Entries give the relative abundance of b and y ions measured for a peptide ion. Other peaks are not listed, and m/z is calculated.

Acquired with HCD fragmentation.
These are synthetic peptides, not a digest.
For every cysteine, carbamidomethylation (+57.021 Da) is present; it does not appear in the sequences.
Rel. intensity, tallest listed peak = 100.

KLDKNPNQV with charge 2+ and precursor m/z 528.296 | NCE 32
118.086   9.4 "y1"
242.186   22.6 "b2"
246.145   35.9 "y2"
348.706   3.8 "b6^2"
357.213   39.6 "b3"
360.188   7.6 "y3"
405.727   58.5 "b7^2"
407.706   3.8 "y7^2"
457.241   100.0 "y4"
469.756   73.6 "b8^2"
485.308   28.3 "b4"
571.283   22.6 "y5"
599.351   32.1 "b5"
696.404   13.2 "b6"
699.378   28.3 "y6"
810.447   66.1 "b7"
814.405   98.2 "y7"
927.489   66.1 "y8"
938.505   9.4 "b8"

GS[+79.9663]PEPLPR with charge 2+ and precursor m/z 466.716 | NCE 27
175.119   2.0 "y1"
225.027   2.0 "b2"
241.658   2.0 "y4^2"
272.172   7.0 "y2"
354.706   21.0 "y6^2"
385.256   2.0 "y3"
482.309   100.0 "y4"
611.351   27.0 "y5"
708.404   6.0 "y6"

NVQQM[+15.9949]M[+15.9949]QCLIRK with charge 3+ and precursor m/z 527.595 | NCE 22
214.119   18.0 "b2"
342.177   3.0 "b3"
482.757   1.0 "y7^2"
556.275   5.0 "y8^2"
620.304   18.0 "y9^2"
684.333   100.0 "y10^2"
733.867   3.0 "y11^2"

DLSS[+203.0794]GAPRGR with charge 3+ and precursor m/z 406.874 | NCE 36
175.119   31.0 "y1"
229.118   100.0 "b2"
232.140   28.0 "y2"
243.151   21.0 "y4^2"
278.669   14.0 "y5^2"
307.180   22.0 "y6^2"
316.150   19.0 "b3"
452.236   6.0 "y7^2"
485.294   25.0 "y4"
495.752   2.0 "y8^2"
556.331   7.0 "y5"
613.353   26.0 "y6"

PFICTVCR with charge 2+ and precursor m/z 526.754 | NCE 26
175.119   3.0 "y1"
245.128   70.0 "b2"
335.150   5.0 "y2"
348.152   2.0 "y5^2"
358.213   15.0 "b3"
404.694   4.0 "y6^2"
434.218   5.0 "y3"
478.228   5.0 "y7^2"
518.243   6.0 "b4"
535.266   20.0 "y4"
695.296   78.0 "y5"
808.380   100.0 "y6"
955.449   40.0 "y7"

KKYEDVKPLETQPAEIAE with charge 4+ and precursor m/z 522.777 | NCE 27
129.102   16.7 "b2^2"
148.060   96.3 "y1"
219.098   42.6 "y2"
332.182   1.9 "y3"
444.578   7.4 "b11^3"
487.265   18.5 "b12^3"
519.615   9.3 "b13^3"
543.294   11.1 "b14^3"
551.319   1.9 "b9^2"
586.309   11.1 "b15^3"
615.840   9.3 "b10^2"
624.003   1.9 "b16^3"
629.314   14.8 "y6"
664.330   5.6 "b5"
666.364   11.1 "b11^2"
730.393   87.1 "b12^2"
763.398   5.6 "b6"
814.438   24.1 "b14^2"
878.959   100.0 "b15^2"
891.493   1.9 "b7"
935.501   13.0 "b16^2"

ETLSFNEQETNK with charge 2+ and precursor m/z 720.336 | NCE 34
147.113   23.5 "y1"
231.098   54.1 "b2"
261.156   38.8 "y2"
344.182   9.4 "b3"
362.203   64.7 "y3"
431.214   5.9 "b4"
491.246   45.9 "y4"
619.305   38.8 "y5"
748.347   38.8 "y6"
862.390   85.9 "y7"
1009.458   62.4 "y8"
1078.469   11.8 "b9"
1096.491   100.0 "y9"
1209.575   23.5 "y10"

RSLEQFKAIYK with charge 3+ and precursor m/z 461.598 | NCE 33
147.113   52.0 "y1"
243.637   2.0 "b4^2"
244.140   10.0 "b2"
307.666   3.0 "b5^2"
310.176   59.0 "y2"
311.700   2.0 "y5^2"
357.224   46.0 "b3"
385.234   3.0 "y6^2"
423.260   13.0 "y3"
445.248   5.0 "b7^2"
480.767   82.0 "b8^2"
486.267   100.0 "b4"
494.297   47.0 "y4"
537.309   20.0 "b9^2"
570.327   2.0 "y9^2"
614.326   82.0 "b5"
618.840   3.0 "b10^2"
622.392   27.0 "y5"
761.394   68.0 "b6"
769.461   16.0 "y6"
889.489   18.0 "b7"
897.519   2.0 "y7"
960.526   10.0 "b8"
1073.610   2.0 "b9"